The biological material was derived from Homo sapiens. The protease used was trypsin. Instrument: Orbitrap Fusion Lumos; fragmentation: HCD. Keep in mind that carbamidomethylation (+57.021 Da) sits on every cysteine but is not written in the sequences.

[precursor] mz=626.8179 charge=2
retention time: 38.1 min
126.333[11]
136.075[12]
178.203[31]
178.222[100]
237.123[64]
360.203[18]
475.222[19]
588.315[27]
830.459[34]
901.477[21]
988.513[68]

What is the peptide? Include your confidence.
TYSAK[+114.0429]LDNAR
Confidence in the match: 0.99

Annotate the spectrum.
136.075 = Y immonium; 237.123 = a2; 360.203 = y3; 475.222 = y4; 588.315 = y5; 830.459 = y6; 901.477 = y7; 988.513 = y8